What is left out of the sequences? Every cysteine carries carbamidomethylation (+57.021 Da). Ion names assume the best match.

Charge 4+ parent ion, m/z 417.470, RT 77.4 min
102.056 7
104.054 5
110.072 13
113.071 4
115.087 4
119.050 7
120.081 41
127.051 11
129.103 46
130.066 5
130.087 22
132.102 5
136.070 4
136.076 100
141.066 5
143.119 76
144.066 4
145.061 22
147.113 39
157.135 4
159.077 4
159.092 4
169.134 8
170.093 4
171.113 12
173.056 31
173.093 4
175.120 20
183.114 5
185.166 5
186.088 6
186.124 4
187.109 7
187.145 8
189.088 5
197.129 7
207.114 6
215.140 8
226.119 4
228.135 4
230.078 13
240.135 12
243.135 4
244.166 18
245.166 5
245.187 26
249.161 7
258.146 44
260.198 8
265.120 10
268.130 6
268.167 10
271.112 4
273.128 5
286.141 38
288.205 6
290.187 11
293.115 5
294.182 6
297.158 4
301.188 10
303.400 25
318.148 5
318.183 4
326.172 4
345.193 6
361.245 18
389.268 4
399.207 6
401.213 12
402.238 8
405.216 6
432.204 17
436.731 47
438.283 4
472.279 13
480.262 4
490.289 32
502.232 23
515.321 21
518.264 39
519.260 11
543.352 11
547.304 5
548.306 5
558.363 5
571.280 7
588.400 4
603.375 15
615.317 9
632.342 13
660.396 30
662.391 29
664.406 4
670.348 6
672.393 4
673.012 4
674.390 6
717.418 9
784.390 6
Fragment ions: 102.056 Imm-E | 120.081 Imm-F | 136.076 Imm-Y | 175.120 y1 | 240.135 b2-H2O | 258.146 b2 | 286.141 y4-NH3(2+) | 401.213 y6(2+) | 405.216 b3 | 432.204 y3 | 436.731 y7(2+) | 502.232 b4-NH3 | 518.264 y8(2+) | 519.260 b4 | 571.280 y4-NH3 | 615.317 b5-NH3 | 632.342 b5 | 670.348 y5-NH3 | 784.390 y6-NH3
Candidates:
1) KEFNLYANVRPCR [0.99]
PTMs: only the fixed ones
Theoretical neutral mass: 1665.8409 Da
Backbone bonds with an ion: 8 of 12
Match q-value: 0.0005
Source protein: Probable isocitrate dehydrogenase [NAD] subunit alpha, mitochondrial (Idh3a, Q9VWH4)
Protein positions: 132-144

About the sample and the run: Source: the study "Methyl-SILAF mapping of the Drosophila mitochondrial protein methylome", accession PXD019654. Sample: Drosophila melanogaster. Enzyme used for proteolysis: trypsin. Peptides were fragmented with HCD.